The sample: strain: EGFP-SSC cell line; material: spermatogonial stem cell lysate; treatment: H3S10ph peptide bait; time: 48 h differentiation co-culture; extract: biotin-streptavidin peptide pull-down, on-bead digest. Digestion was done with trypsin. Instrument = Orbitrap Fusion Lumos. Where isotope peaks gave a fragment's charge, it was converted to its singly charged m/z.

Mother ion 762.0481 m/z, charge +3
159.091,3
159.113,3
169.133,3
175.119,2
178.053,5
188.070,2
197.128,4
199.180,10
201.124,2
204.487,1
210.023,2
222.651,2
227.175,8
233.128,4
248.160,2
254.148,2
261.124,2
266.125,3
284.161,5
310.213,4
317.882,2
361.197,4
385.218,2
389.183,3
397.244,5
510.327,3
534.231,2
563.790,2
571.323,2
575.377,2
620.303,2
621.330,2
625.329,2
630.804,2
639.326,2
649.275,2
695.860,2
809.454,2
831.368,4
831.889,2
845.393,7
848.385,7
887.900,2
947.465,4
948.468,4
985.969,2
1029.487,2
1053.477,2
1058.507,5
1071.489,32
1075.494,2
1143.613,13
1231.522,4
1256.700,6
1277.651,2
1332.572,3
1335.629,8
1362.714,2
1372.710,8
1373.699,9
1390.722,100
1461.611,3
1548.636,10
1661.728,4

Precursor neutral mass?
In daltons, 2283.122, from (m/z − 1.00728) × 3.

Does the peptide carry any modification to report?
Yes: carbamidomethylation on C11 and carbamidomethylation on C15.

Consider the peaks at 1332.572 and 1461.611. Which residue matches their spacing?
Subtraction gives 129.039, which matches the residue mass of glutamate (E) (129.043).

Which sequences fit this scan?
LLSPVLISETC[Carbamidomethyl]PENC[Carbamidomethyl]SVHTK - 99%

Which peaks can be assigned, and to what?
199.180 a2; 227.175 b2; 248.160 y2; 284.161 int. SPV; 310.213 int. PVL; 385.218 y3; 397.244 int. LSPV; 510.327 b5; 571.323 y5; 831.368 y14++; 845.393 y7; 887.900 y15++; 985.969 y17++; 1029.487 y18++; 1053.477 y9-H2O; 1071.489 y9; 1231.522 y10; 1332.572 y11; 1461.611 y12; 1548.636 y13; 1661.728 y14

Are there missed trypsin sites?
Missed cleavages: none.

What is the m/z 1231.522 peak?
m/z 1231.522 = y10; the last 10 residues (CPENCSVHTK), charge 1+.

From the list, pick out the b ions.
b2 and b5.

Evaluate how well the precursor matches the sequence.
The error is -0.6 ppm relative to the theoretical m/z of 762.0486.